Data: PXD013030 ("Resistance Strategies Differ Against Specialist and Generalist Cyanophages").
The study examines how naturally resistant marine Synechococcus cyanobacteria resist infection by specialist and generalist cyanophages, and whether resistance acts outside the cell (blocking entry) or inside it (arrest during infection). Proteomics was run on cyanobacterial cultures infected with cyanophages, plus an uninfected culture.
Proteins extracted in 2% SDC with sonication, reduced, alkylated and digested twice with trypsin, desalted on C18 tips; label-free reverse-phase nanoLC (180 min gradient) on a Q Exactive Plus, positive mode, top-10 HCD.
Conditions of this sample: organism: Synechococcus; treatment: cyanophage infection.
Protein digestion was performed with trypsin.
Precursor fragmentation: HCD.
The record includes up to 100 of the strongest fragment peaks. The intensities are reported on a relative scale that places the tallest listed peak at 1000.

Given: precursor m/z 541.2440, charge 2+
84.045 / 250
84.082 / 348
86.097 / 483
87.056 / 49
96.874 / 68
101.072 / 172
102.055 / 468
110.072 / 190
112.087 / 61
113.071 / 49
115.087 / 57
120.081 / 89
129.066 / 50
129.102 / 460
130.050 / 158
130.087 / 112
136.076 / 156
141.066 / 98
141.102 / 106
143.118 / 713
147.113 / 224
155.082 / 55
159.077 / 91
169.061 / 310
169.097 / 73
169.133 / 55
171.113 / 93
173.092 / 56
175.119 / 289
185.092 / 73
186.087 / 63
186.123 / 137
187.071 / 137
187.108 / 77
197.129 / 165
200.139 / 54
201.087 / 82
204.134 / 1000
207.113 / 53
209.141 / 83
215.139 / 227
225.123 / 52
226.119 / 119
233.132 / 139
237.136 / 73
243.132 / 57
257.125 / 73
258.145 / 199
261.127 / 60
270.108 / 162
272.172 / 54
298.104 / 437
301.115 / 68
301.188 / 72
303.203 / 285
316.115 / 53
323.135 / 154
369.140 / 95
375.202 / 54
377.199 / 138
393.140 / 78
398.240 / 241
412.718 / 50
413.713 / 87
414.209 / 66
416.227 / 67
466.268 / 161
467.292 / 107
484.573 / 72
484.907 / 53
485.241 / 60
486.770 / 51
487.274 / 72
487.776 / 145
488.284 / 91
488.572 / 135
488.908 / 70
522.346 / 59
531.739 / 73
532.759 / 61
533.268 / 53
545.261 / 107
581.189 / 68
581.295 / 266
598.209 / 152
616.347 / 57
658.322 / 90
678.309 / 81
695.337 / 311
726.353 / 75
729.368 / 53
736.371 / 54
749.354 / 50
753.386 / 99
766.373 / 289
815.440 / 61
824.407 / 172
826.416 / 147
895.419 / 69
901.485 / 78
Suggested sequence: EGEANDYVGK, near certain, 99%
Mods: none; Elemental formula: C45H68N12O19; Explained intensity: 44%; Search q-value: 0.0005; Termini: one end was not made by the enzyme
Ion assignments:
mz,ion
84.045,immonium E-H2O
84.082,immonium K-NH3
87.056,immonium N
102.055,a1+
129.102,y1-H2O+
130.087,y1-NH3+
136.076,immonium Y
147.113,y1+
159.077,a2+
169.061,b2-H2O+
186.123,y2-H2O+
187.071,b2+
187.108,y2-NH3+
204.134,y2+
298.104,b3-H2O+
301.115,internal AND
303.203,y3+
316.115,b3+
369.140,b4-H2O+
393.140,internal NDY
466.268,y4+
581.295,y5+
598.209,b6-H2O+
678.309,y6-NH3+
695.337,y6+
749.354,y7-NH3+
766.373,y7+
895.419,y8+